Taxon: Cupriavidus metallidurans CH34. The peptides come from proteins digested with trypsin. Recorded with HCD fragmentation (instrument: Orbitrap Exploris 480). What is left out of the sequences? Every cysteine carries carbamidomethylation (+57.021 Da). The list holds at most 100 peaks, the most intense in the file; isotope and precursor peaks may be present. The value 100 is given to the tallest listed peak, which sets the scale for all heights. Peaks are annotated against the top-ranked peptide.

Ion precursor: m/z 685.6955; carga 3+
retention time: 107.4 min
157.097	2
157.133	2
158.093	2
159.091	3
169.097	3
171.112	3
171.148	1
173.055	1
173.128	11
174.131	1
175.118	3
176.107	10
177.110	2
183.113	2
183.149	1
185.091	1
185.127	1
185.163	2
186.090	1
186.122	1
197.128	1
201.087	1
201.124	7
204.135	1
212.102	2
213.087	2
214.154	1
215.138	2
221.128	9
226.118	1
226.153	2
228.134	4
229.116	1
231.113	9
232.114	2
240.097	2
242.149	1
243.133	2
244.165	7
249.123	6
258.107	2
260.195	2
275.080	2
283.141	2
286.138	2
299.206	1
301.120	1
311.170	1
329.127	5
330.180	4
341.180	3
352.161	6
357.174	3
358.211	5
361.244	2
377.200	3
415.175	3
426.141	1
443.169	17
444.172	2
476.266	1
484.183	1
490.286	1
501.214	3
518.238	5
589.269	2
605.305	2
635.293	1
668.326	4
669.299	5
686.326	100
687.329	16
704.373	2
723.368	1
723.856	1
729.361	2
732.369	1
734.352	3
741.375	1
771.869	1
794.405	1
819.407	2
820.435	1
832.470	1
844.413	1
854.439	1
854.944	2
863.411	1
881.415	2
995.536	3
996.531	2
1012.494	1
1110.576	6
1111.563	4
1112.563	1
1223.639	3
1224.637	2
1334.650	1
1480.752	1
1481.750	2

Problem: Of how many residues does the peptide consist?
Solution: The peptide is 18 residues long.

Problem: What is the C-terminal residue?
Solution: Lysine, symbol K.

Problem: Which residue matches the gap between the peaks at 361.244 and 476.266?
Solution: The interval measures 115.022 and matches aspartate (D), residue mass 115.027.

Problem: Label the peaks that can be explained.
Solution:
m/z 260.195: y2 +LK
m/z 361.244: y3 +T
m/z 476.266: y4 +D
m/z 832.470: y7 +KDL
m/z 995.536: y8 +Y
m/z 1110.576: y9 +D
m/z 1223.639: y10 +I
m/z 1480.752: y12 +EQ
m/z 854.439: y15++ +AGV
m/z 249.123: b2 +FT
m/z 704.373: b7
m/z 732.369: y12-NH3++
m/z 231.113: b2-H2O
m/z 330.180: b3-H2O
m/z 1334.650: b12-NH3
m/z 221.128: a2
m/z 228.134: internal VAG
m/z 286.138: internal GVE
m/z 357.174: internal VEQ
m/z 232.114: b2-H2O isotope
m/z 854.944: y15++ isotope
m/z 996.531: y8 isotope
m/z 1224.637: y10 isotope
m/z 1481.750: y12 isotope

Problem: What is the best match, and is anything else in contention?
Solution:
#1 FTVAGVEQIDYKDLDTLK (high)

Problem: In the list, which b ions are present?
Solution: b2 and b7.